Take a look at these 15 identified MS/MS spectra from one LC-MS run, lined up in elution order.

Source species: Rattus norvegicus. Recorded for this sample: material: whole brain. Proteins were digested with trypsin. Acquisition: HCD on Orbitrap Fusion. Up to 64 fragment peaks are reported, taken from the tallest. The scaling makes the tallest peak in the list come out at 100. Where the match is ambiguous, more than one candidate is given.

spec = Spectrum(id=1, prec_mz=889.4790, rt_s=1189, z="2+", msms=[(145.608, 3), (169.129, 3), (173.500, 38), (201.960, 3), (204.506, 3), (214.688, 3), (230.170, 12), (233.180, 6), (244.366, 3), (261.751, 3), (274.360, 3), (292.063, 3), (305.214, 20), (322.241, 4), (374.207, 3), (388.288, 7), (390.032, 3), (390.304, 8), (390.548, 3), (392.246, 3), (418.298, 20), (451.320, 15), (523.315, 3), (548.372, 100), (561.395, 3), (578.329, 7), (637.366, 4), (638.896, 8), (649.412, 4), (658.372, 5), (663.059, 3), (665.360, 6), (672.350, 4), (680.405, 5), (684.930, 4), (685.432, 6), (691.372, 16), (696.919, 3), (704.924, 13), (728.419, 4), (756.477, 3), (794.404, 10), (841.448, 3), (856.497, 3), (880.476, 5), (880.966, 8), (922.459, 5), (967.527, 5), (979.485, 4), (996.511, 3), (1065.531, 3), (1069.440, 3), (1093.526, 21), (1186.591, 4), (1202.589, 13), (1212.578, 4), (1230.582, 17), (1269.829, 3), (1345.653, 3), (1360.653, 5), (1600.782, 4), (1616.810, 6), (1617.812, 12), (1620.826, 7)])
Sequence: (+304.21)-LC(+57.02)SEQGNHPK(+304.21) (0.99)
Explained peaks:
* 305.214 = intact tag
* 390.304 = a1
* 418.298 = b1
* 451.320 = y1
* 548.372 = y2
* 578.329 = b2
* 637.366 = a3
* 665.360 = b3
* 685.432 = y3
* 794.404 = b4
* 856.497 = y5
* 880.476 = prec-H2O++
* 880.966 = prec-NH3++
* 922.459 = b5
* 967.527 = y6-NH3
* 979.485 = b6
* 1065.531 = a7
* 1093.526 = b7
* 1202.589 = a8
* 1212.578 = b8-H2O
* 1230.582 = b8
* 1360.653 = y9

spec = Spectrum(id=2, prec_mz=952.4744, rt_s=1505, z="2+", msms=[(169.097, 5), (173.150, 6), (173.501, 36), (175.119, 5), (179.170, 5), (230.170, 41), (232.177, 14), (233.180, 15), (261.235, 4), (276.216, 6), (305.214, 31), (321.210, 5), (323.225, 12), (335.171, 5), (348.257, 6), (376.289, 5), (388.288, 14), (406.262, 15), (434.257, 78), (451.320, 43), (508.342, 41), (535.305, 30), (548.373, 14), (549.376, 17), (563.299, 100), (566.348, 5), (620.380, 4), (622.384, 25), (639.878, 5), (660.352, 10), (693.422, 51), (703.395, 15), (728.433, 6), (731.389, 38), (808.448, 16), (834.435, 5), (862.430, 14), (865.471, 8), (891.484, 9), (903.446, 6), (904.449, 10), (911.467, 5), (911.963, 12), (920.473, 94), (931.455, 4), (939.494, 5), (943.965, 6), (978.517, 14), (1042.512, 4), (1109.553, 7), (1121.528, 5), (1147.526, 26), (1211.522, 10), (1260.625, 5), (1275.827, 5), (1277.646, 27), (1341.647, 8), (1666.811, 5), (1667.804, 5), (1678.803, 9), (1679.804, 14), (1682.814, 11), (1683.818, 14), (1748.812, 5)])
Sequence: (+304.21)-EEPAMSM(+15.99)DANGK(+304.21) (0.99)
Explained peaks:
* 169.097 = internal PA
* 305.214 = intact tag
* 406.262 = a1
* 434.257 = b1
* 451.320 = y1
* 508.342 = y2
* 535.305 = a2
* 563.299 = b2
* 622.384 = y3
* 660.352 = b3
* 693.422 = y4
* 703.395 = a4
* 731.389 = b4
* 808.448 = y5
* 834.435 = a5
* 862.430 = b5
* 891.484 = y6-CH4SO
* 920.473 = prec-CH4SO++
* 931.455 = b6-H2O
* 943.965 = prec-NH3++
* 978.517 = y7-CH4SO
* 1042.512 = y7
* 1109.553 = y8-CH4SO
* 1147.526 = b8-CH4SO
* 1211.522 = b8
* 1277.646 = y10-CH4SO
* 1341.647 = y10

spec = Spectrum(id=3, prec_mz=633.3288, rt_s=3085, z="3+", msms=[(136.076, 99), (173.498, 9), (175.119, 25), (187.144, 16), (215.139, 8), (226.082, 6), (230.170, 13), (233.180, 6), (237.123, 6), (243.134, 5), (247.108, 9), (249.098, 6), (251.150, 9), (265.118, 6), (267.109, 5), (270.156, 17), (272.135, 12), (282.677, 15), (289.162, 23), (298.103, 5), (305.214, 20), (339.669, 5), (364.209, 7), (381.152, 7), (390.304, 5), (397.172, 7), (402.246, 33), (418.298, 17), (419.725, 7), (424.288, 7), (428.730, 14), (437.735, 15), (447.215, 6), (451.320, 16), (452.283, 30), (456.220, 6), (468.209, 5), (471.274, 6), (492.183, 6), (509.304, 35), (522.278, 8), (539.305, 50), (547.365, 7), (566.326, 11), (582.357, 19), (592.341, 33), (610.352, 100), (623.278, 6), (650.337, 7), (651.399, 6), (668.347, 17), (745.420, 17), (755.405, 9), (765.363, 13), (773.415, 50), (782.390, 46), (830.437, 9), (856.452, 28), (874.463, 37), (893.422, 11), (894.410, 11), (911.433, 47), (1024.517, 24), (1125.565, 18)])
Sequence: (+304.21)-FGTYTLENEHLNR (0.99)
Explained peaks:
* 136.076 = imm. Y
* 175.119 = y1
* 187.144 = internal TL-CO
* 215.139 = internal TL
* 237.123 = internal TY-CO
* 243.134 = internal LE
* 247.108 = internal TY-H2O
* 249.098 = internal EH-H2O
* 251.150 = internal HL
* 265.118 = internal TY
* 267.109 = internal EH
* 270.156 = y4++
* 272.135 = y2-NH3
* 289.162 = y2
* 305.214 = intact tag
* 381.152 = internal NEH
* 402.246 = y3
* 424.288 = a1
* 447.215 = y7-H2O++
* 452.283 = b1
* 456.220 = y7++
* 509.304 = b2
* 522.278 = y4-NH3
* 539.305 = y4
* 582.357 = a3
* 592.341 = b3-H2O
* 610.352 = b3
* 650.337 = y5-H2O
* 668.347 = y5
* 745.420 = a4
* 755.405 = b4-H2O
* 765.363 = y6-NH3
* 773.415 = b4
* 782.390 = y6
* 856.452 = b5-H2O
* 874.463 = b5
* 893.422 = y7-H2O
* 894.410 = y7-NH3
* 911.433 = y7
* 1024.517 = y8
* 1125.565 = y9

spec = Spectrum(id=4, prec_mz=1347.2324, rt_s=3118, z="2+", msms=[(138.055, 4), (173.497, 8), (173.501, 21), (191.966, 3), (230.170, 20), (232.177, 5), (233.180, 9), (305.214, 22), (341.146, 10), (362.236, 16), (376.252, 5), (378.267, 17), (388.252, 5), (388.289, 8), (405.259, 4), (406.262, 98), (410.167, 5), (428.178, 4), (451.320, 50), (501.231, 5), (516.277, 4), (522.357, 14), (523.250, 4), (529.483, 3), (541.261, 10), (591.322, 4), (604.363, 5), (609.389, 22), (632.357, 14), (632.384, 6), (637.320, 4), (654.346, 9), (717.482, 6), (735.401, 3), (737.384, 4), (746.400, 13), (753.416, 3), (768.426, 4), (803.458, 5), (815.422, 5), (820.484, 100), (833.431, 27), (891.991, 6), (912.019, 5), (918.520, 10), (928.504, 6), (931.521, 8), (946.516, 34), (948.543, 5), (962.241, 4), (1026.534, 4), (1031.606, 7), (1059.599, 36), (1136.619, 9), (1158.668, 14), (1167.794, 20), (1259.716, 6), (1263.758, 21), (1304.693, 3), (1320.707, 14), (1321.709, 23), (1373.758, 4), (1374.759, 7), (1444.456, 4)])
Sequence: (+304.21)-TPENSLIVTNPSSTQPNSAK(+304.21) (0.99)
Explained peaks:
* 305.214 = intact tag
* 341.146 = internal PEN
* 378.267 = a1
* 406.262 = b1
* 428.178 = internal PENS
* 451.320 = y1
* 501.231 = internal PSSTQ
* 522.357 = y2
* 541.261 = internal PENSL
* 604.363 = a3
* 609.389 = y3
* 632.357 = b3
* 654.346 = internal PENSLI
* 746.400 = b4
* 803.458 = y5-NH3
* 815.422 = b5-H2O
* 820.484 = y5
* 833.431 = b5
* 918.520 = a6
* 928.504 = b6-H2O
* 931.521 = y6-NH3
* 946.516 = b6
* 948.543 = y6
* 1031.606 = a7
* 1059.599 = b7
* 1136.619 = y8
* 1158.668 = b8
* 1259.716 = b9
* 1320.707 = y10
* 1373.758 = b10

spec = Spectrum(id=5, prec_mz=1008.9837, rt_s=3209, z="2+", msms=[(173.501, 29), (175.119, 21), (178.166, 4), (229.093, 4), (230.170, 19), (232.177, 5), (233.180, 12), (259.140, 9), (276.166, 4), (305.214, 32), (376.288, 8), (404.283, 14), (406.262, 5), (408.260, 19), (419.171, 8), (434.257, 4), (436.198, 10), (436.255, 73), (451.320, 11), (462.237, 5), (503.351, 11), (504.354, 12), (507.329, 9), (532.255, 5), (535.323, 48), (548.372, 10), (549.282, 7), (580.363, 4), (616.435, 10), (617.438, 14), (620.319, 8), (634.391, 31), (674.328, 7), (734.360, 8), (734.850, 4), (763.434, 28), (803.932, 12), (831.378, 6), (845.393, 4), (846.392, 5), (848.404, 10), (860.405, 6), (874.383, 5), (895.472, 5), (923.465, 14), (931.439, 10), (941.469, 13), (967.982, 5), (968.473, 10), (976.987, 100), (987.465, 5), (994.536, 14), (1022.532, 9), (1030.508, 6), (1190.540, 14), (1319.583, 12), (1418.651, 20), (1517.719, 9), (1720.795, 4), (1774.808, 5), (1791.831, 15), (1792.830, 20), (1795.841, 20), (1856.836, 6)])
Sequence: (+304.21)-MVVEC(+57.02)VM(+15.99)NNAIC(+57.02)TR (0.99)
Explained peaks:
* 175.119 = y1
* 259.140 = y2-NH3
* 276.166 = y2
* 305.214 = intact tag
* 408.260 = a1
* 419.171 = y3-NH3
* 436.198 = y3
* 436.255 = b1
* 507.329 = a2
* 532.255 = y4-NH3
* 535.323 = b2
* 549.282 = y4
* 620.319 = y5
* 634.391 = b3
* 734.360 = y6
* 763.434 = b4
* 831.378 = y7-NH3
* 848.404 = y7
* 895.472 = a5
* 923.465 = b5
* 931.439 = y8-CH4SO
* 976.987 = prec-CH4SO++
* 994.536 = a6
* 1022.532 = b6
* 1030.508 = y9-CH4SO
* 1190.540 = y10-CH4SO
* 1319.583 = y11-CH4SO
* 1418.651 = y12-CH4SO
* 1517.719 = y13-CH4SO

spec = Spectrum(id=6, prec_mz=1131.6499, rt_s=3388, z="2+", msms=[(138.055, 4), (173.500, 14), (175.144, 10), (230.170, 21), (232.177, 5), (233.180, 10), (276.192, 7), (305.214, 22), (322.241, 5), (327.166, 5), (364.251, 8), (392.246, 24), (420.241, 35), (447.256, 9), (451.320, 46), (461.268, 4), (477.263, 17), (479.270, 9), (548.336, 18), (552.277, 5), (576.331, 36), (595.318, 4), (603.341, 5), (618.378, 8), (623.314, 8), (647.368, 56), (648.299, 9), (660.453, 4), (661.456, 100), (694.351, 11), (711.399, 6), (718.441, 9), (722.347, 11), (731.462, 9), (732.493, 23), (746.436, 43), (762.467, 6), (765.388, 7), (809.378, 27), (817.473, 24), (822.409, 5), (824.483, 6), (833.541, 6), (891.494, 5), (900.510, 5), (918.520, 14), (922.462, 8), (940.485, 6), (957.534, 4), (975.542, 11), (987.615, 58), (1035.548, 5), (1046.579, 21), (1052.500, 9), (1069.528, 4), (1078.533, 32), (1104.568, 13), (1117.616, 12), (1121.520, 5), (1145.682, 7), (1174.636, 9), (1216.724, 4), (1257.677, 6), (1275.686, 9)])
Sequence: (+304.21)-DGVAVATGAAGTPGTAPLK(+304.21) (0.99)
Explained peaks:
* 305.214 = intact tag
* 327.166 = internal AGTP
* 392.246 = a1
* 420.241 = b1
* 451.320 = y1
* 477.263 = b2
* 548.336 = a3
* 576.331 = b3
* 647.368 = b4
* 661.456 = y3
* 718.441 = a5
* 732.493 = y4
* 746.436 = b5
* 817.473 = b6
* 833.541 = y5
* 900.510 = b7-H2O
* 918.520 = b7
* 957.534 = b8-H2O
* 975.542 = b8
* 987.615 = y7
* 1046.579 = b9
* 1117.616 = b10
* 1145.682 = y9
* 1174.636 = b11
* 1216.724 = y10
* 1257.677 = b12-H2O
* 1275.686 = b12

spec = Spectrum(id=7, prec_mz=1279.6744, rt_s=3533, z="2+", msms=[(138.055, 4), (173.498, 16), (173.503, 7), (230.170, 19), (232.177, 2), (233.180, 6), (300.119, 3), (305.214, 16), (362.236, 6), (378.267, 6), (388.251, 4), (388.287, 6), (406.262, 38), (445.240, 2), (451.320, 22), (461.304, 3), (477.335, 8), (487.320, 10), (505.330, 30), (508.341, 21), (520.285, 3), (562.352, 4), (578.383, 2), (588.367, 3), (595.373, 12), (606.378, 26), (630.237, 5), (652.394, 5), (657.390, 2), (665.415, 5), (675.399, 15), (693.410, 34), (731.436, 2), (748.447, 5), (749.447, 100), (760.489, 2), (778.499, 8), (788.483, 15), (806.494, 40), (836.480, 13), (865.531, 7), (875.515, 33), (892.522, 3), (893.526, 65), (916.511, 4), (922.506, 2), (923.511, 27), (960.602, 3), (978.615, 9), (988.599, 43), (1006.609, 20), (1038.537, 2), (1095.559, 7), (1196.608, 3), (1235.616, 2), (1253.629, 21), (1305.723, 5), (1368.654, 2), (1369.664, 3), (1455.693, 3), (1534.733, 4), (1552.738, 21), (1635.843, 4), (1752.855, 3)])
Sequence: (+304.21)-TVTSLSLPSDGTGDSSPGSGK(+304.21) (0.99)
Explained peaks:
* 300.119 = internal PSD
* 305.214 = intact tag
* 378.267 = a1
* 406.262 = b1
* 451.320 = y1
* 477.335 = a2
* 487.320 = b2-H2O
* 505.330 = b2
* 508.341 = y2
* 578.383 = a3
* 588.367 = b3-H2O
* 595.373 = y3
* 606.378 = b3
* 652.394 = y4
* 665.415 = a4
* 675.399 = b4-H2O
* 693.410 = b4
* 731.436 = y5-H2O
* 749.447 = y5
* 778.499 = a5
* 788.483 = b5-H2O
* 806.494 = b5
* 836.480 = y6
* 865.531 = a6
* 875.515 = b6-H2O
* 893.526 = b6
* 923.511 = y7
* 978.615 = a7
* 988.599 = b7-H2O
* 1006.609 = b7
* 1038.537 = y8
* 1095.559 = y9
* 1196.608 = y10
* 1235.616 = y11-H2O
* 1253.629 = y11
* 1305.723 = b10
* 1368.654 = y12
* 1369.664 = y12 13C
* 1455.693 = y13
* 1534.733 = y14-H2O
* 1552.738 = y14
* 1635.843 = b14
* 1752.855 = y16

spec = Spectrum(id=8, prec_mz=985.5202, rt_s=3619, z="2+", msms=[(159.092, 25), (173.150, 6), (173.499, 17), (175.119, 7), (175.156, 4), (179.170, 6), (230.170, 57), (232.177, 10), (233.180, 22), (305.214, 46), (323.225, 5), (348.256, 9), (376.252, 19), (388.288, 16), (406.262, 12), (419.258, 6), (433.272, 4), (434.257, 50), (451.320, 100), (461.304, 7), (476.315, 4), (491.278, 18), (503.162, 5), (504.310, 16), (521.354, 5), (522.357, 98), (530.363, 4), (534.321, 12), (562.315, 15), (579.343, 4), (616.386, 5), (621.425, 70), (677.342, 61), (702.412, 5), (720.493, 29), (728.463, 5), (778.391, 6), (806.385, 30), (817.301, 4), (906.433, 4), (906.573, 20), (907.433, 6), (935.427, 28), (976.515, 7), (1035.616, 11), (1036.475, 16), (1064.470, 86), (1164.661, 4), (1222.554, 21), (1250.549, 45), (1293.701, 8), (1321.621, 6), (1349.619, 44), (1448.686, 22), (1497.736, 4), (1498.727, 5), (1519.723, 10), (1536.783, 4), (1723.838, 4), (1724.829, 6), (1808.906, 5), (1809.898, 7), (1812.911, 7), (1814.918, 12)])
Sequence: (+304.21)-EGADEEEWVVAK(+304.21) (0.99)
Explained peaks:
* 159.092 = imm. W
* 305.214 = intact tag
* 406.262 = a1
* 434.257 = b1
* 451.320 = y1
* 491.278 = b2
* 503.162 = internal DEEE
* 522.357 = y2
* 534.321 = a3
* 562.315 = b3
* 621.425 = y3
* 677.342 = b4
* 720.493 = y4
* 778.391 = a5
* 806.385 = b5
* 906.573 = y5
* 907.433 = a6
* 935.427 = b6
* 976.515 = prec-H2O++
* 1035.616 = y6
* 1036.475 = a7
* 1064.470 = b7
* 1164.661 = y7
* 1222.554 = a8
* 1250.549 = b8
* 1293.701 = y8
* 1321.621 = a9
* 1349.619 = b9
* 1448.686 = b10
* 1519.723 = b11
* 1536.783 = y11

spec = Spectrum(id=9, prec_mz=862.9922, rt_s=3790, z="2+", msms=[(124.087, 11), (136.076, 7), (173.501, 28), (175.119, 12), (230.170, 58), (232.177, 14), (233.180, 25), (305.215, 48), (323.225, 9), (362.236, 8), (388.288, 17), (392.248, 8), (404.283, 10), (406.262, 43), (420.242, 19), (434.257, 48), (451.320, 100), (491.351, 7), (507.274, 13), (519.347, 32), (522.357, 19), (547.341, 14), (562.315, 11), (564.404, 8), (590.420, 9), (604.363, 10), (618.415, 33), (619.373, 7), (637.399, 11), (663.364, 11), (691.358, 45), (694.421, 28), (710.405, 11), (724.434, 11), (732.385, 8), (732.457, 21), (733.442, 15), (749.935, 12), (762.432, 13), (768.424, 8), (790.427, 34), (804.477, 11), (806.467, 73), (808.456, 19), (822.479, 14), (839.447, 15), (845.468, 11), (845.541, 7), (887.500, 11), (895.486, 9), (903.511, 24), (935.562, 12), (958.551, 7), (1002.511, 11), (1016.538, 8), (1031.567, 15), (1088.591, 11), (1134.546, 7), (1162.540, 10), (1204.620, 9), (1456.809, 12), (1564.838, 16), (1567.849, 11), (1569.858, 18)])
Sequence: (+304.21)-EQEVLQGWK(+304.21) (0.99)
Explained peaks:
* 305.215 = intact tag
* 406.262 = a1
* 434.257 = b1
* 451.320 = y1
* 562.315 = b2
* 637.399 = y2
* 663.364 = a3
* 691.358 = b3
* 694.421 = y3
* 762.432 = a4
* 790.427 = b4
* 822.479 = y4
* 903.511 = b5
* 935.562 = y5
* 1031.567 = b6
* 1088.591 = b7

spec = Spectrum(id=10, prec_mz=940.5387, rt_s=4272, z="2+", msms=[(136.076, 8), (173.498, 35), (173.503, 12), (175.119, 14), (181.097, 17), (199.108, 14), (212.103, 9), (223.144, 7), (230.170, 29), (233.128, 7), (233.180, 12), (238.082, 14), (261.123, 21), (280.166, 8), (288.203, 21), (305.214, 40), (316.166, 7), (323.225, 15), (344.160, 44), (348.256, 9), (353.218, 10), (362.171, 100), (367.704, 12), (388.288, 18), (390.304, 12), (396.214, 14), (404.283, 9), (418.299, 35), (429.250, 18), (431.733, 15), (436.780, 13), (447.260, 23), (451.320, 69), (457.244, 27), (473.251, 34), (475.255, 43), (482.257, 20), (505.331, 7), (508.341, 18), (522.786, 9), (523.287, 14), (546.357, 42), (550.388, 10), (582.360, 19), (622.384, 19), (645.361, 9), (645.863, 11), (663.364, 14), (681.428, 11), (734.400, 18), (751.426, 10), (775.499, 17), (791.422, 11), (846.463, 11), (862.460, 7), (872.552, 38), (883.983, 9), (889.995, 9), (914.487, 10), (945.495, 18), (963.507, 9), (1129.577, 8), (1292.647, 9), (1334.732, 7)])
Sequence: (+304.21)-LQPAEVDAAVMK(+304.21) (0.90)
Explained peaks:
* 305.214 = intact tag
* 390.304 = a1
* 418.299 = b1
* 451.320 = y1
* 546.357 = b2
* 582.360 = y2
* 681.428 = y3
* 1334.732 = y10

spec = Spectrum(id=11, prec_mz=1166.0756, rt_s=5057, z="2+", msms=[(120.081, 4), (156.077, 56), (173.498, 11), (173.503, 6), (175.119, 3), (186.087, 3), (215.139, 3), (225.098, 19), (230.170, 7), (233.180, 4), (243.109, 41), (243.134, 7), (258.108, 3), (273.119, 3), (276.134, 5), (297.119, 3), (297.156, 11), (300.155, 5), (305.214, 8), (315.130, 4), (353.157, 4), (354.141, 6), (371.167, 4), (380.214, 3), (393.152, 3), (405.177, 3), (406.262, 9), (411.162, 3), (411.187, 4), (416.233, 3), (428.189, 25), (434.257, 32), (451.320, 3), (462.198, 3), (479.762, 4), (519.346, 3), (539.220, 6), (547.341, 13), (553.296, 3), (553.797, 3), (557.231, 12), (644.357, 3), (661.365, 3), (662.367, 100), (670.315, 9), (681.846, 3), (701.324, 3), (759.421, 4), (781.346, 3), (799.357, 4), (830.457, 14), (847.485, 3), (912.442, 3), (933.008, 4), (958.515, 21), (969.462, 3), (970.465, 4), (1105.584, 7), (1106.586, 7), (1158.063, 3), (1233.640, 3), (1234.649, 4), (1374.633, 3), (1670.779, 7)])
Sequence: (+304.21)-ELDPAQFQEGLELEGQSH (0.99)
Explained peaks:
* 120.081 = imm. F
* 156.077 = y1
* 186.087 = internal GQ
* 215.139 = internal LE-CO
* 225.098 = y2-H2O
* 243.109 = y2
* 243.134 = internal LE
* 258.108 = internal QE
* 273.119 = internal GQS
* 276.134 = internal QF
* 297.119 = internal QEG-H2O
* 297.156 = internal PAQ
* 300.155 = internal EGL
* 305.214 = intact tag
* 315.130 = internal QEG
* 353.157 = y3-H2O
* 354.141 = y3-NH3
* 371.167 = y3
* 405.177 = internal FQE
* 406.262 = a1
* 411.162 = y4-NH3
* 428.189 = y4
* 434.257 = b1
* 462.198 = internal FQEG
* 519.346 = a2
* 539.220 = y5-H2O
* 547.341 = b2
* 557.231 = y5
* 644.357 = b3-H2O
* 662.367 = b3
* 670.315 = y6
* 701.324 = internal PAQFQE
* 759.421 = b4
* 781.346 = y7-H2O
* 799.357 = y7
* 830.457 = b5
* 912.442 = y8
* 958.515 = b6
* 969.462 = y9
* 970.465 = y9 13C
* 1105.584 = b7
* 1106.586 = b7 13C
* 1233.640 = b8
* 1234.649 = b8 13C

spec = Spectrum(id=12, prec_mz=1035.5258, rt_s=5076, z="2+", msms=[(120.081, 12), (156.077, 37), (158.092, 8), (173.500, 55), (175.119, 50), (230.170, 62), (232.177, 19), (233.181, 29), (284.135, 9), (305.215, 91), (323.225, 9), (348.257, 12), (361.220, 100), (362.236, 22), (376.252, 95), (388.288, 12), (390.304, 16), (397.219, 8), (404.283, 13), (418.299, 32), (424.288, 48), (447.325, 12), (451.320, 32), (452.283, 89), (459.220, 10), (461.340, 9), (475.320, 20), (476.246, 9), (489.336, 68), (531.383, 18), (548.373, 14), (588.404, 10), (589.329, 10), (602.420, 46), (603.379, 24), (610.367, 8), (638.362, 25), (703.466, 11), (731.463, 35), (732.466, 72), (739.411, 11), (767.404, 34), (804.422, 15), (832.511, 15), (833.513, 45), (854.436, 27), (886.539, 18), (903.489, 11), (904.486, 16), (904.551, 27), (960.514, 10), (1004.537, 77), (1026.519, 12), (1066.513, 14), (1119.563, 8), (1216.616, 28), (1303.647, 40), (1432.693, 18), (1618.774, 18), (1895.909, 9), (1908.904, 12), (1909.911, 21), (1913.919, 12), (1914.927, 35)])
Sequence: (+304.21)-FWESPDTVSQLDSVR (0.99)
Explained peaks:
* 120.081 = imm. F
* 158.092 = y1-NH3
* 175.119 = y1
* 305.215 = intact tag
* 361.220 = y3
* 424.288 = a1
* 452.283 = b1
* 459.220 = y4-NH3
* 476.246 = y4
* 589.329 = y5
* 610.367 = a2
* 638.362 = b2
* 739.411 = a3
* 767.404 = b3
* 804.422 = y7
* 854.436 = b4
* 903.489 = y8
* 1004.537 = y9
* 1026.519 = prec-H2O++
* 1066.513 = b6
* 1119.563 = y10
* 1216.616 = y11
* 1303.647 = y12
* 1432.693 = y13
* 1618.774 = y14

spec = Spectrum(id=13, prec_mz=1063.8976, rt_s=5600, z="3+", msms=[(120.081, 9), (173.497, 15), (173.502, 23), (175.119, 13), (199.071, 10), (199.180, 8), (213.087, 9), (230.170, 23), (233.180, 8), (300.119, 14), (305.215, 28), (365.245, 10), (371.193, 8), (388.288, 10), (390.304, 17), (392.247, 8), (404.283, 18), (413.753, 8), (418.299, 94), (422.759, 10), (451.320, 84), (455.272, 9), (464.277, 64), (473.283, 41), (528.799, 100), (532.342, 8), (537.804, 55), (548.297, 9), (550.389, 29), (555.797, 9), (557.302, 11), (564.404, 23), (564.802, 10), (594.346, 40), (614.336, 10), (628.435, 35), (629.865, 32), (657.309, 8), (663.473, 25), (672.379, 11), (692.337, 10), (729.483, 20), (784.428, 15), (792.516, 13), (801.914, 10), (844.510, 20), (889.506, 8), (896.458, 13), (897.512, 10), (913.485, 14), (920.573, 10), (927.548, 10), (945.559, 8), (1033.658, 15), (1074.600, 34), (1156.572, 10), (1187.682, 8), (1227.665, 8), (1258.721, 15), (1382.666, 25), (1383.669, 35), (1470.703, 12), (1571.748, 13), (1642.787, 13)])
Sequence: (+304.21)-LPLTDTELALIATSPEGADM(+15.99)ASLQQQR (0.90)
Explained peaks:
* 175.119 = y1
* 305.215 = intact tag
* 390.304 = a1
* 418.299 = b1
* 628.435 = b3
* 657.309 = internal PLTDTE
* 672.379 = y5
* 729.483 = b4
* 844.510 = b5
* 913.485 = y8-CH4SO
* 927.548 = b6-H2O
* 945.559 = b6
* 1074.600 = b7
* 1156.572 = y11-CH4SO
* 1187.682 = b8
* 1258.721 = b9
* 1382.666 = y13-CH4SO
* 1383.669 = y13-CH4SO 13C
Looks chimeric with: (+304.21)-VQHDLSSGVFNNQENAIIQEIVK(+304.21), 3+, precursor 1064.25. Ions: y1 451.320, b2 532.342, y2 550.389, y3 663.473, b4 784.428, y4 792.516, b5 897.512, y5 920.573, y6 1033.658, b9 1227.665

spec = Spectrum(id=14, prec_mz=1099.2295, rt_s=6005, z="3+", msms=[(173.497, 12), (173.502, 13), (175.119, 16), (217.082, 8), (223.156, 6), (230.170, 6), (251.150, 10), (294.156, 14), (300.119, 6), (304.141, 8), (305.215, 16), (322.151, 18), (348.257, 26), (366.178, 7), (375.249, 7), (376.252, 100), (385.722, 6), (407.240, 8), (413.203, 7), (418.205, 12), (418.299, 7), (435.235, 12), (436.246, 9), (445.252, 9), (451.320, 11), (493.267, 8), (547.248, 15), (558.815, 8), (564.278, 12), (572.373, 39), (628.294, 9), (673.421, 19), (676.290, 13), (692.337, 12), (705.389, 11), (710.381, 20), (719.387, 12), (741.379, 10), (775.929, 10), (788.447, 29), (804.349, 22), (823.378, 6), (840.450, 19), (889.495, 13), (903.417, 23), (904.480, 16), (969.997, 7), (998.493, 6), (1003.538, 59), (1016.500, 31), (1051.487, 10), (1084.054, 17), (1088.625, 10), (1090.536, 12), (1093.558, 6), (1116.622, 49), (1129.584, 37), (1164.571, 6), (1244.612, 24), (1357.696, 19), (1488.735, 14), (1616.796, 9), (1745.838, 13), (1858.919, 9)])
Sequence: (+304.21)-APVTDTNIPSHLEQMLDILVQEENER (0.99)
Explained peaks:
* 175.119 = y1
* 217.082 = internal TD
* 223.156 = internal HL-CO
* 251.150 = internal HL
* 304.141 = internal PSH-H2O
* 305.215 = intact tag
* 322.151 = internal PSH
* 348.257 = a1
* 376.252 = b1
* 413.203 = internal PVTD
* 418.205 = y3
* 435.235 = internal IPSH
* 547.248 = y4
* 564.278 = internal PSHLE
* 572.373 = b3
* 628.294 = internal PVTDTN
* 673.421 = b4
* 676.290 = y5
* 692.337 = internal PSHLEQ
* 710.381 = b11-H2O++
* 719.387 = b11++
* 775.929 = b12++
* 788.447 = b5
* 804.349 = y6
* 840.450 = b13++
* 889.495 = b6
* 903.417 = y7
* 904.480 = b14++
* 969.997 = b15++
* 998.493 = y16++
* 1003.538 = b7
* 1016.500 = y8
* 1084.054 = b17++
* 1088.625 = a8
* 1090.536 = y18++
* 1093.558 = prec-NH3+++
* 1116.622 = b8
* 1129.584 = y9
* 1244.612 = y10
* 1357.696 = y11
* 1488.735 = y12
* 1616.796 = y13
* 1745.838 = y14
* 1858.919 = y15

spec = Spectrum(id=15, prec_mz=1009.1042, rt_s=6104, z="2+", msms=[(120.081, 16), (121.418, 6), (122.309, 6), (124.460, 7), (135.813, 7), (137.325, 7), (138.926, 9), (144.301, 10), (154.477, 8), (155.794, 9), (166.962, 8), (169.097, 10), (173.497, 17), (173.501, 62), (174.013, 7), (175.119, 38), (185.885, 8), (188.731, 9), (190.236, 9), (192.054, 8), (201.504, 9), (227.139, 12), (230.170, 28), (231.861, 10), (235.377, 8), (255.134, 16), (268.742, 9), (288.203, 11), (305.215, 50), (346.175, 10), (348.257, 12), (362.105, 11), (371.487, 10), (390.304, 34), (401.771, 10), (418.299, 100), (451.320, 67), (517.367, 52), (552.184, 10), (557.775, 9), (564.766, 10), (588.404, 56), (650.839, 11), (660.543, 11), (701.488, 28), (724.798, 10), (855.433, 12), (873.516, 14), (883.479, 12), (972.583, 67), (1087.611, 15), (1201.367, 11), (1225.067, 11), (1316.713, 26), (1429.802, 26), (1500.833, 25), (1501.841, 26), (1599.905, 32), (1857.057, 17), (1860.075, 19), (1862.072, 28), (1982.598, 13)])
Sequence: (+304.21)-LVALTQDVSAISNLIR (0.99)
Explained peaks:
* 175.119 = y1
* 288.203 = y2
* 305.215 = intact tag
* 390.304 = a1
* 418.299 = b1
* 517.367 = b2
* 588.404 = b3
* 701.488 = b4
* 873.516 = y8
* 972.583 = y9
* 1087.611 = y10
* 1316.713 = y12
* 1429.802 = y13
* 1500.833 = y14
* 1501.841 = y14 13C
* 1599.905 = y15